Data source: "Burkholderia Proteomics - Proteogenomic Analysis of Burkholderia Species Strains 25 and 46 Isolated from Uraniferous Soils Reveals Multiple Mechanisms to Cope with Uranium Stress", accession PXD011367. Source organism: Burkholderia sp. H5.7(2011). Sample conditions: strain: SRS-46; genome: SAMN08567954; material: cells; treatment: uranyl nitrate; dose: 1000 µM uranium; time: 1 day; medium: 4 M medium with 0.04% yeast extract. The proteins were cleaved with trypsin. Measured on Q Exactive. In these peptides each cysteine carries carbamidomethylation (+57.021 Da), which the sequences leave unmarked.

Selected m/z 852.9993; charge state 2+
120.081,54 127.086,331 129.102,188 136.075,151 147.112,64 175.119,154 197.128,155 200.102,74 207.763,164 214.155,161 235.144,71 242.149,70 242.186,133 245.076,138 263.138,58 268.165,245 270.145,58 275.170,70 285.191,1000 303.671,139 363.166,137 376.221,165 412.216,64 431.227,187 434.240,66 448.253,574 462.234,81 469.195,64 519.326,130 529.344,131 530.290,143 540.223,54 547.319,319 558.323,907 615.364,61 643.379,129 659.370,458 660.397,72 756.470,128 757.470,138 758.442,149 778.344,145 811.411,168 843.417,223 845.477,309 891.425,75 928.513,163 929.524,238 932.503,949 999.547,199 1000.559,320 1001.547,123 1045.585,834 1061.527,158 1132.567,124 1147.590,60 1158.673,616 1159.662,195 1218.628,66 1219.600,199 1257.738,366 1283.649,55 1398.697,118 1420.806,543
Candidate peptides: {"LK[+43.0058]YVIISSVTPSVQK": "90%"}
Modified residues: carbamylation on K2
Chemical formula: C78H133N19O23
Calculated monoisotopic mass: 1703.9822 Da
Cleavages seen: 11 of 14
Neutral mass: 1703.984 Da
Order not fixed by the main ion series: L1-K2, P11-V13
Fragment annotation:
  129.102 y1-18
  136.075 imm(Y)
  147.112 y1
  235.144 internal-YV-28
  263.138 internal-YV
  268.165 b2-17
  275.170 y2
  285.191 b2
  376.221 internal-YVI
  412.216 internal-PSVQ
  431.227 b3-17
  434.240 internal-K[+43.0058]YV
  448.253 b3
  519.326 a4
  530.290 b4-17
  547.319 b4
  558.323 y5
  643.379 b5-17
  659.370 y6
  756.470 b6-17
  758.442 y7
  845.477 y8
  932.503 y9
  1045.585 y10
  1158.673 y11
  1257.738 y12
  1420.806 y13